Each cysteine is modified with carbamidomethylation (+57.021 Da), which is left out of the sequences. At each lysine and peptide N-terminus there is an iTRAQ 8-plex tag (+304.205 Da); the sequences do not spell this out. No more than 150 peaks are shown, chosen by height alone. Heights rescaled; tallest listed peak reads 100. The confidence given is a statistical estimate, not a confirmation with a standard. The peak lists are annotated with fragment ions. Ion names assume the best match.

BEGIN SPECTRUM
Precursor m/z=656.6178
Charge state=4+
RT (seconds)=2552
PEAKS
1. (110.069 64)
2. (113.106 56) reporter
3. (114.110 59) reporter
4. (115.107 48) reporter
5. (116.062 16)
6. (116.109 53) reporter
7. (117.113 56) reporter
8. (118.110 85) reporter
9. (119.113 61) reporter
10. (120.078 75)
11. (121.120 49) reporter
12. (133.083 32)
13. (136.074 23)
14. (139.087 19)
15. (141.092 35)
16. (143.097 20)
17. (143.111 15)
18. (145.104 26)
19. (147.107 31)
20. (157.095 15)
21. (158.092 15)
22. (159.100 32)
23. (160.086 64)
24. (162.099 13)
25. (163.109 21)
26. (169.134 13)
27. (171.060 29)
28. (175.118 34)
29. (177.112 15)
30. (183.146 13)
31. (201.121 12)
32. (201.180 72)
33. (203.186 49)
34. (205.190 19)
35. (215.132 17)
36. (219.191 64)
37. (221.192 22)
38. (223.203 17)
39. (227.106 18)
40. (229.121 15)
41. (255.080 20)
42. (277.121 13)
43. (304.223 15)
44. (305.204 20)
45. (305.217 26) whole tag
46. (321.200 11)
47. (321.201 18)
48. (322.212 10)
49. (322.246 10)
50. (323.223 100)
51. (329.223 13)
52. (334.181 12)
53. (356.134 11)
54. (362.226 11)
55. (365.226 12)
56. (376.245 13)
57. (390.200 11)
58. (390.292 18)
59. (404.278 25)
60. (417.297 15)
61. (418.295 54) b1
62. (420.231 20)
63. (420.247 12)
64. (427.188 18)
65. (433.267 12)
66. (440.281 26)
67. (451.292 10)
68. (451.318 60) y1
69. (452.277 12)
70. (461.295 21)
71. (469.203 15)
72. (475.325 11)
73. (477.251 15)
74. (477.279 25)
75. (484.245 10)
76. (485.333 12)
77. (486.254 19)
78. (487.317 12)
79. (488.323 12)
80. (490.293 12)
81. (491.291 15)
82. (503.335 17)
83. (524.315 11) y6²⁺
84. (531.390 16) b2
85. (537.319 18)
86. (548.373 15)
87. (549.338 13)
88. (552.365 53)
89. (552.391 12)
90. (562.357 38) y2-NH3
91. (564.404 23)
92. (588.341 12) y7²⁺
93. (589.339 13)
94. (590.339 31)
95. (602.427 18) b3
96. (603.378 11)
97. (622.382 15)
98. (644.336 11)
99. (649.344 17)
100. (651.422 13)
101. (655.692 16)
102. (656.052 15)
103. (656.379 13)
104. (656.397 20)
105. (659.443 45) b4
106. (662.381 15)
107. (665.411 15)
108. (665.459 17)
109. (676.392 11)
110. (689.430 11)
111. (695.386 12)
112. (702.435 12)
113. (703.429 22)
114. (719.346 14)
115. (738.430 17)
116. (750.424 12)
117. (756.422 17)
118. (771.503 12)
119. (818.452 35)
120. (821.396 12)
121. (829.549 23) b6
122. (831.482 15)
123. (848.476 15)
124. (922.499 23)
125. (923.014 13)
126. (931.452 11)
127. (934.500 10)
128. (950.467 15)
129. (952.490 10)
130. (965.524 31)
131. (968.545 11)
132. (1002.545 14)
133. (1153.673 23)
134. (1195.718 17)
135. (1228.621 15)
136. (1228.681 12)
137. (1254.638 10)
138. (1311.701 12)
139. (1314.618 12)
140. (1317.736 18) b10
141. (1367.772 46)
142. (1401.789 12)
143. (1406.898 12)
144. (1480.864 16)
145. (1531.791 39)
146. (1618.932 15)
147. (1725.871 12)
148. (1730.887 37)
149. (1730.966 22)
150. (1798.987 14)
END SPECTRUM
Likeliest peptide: ILAGLGFDPEMQNRPTQK - 0.90
Molecular formula: C102[13C]14H191N31[15N]2O33S | Precursor error: +0.3 ppm | Protein: ATP-binding cassette sub-family F member 1 (Abcf1, Q6P542) | Organism: Mus musculus | Order taken from the database: L5-G6, F7-E10, N13-Q17

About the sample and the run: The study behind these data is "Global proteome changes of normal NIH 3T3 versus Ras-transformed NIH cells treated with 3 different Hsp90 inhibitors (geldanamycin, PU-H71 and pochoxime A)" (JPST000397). Source species: Mus musculus. The sample: material: cultured fibroblast cells; time: 24 h treatment; medium: DMEM with 10% fetal bovine serum; mixed in run: normal NIH-3T3 and Ras-transformed NIH-3T3 cells treated with vehicle (DMSO), geldanamycin, PU-H71 or pochoxime A. Proteolytic enzyme: trypsin. MS instrument: TripleTOF 5600.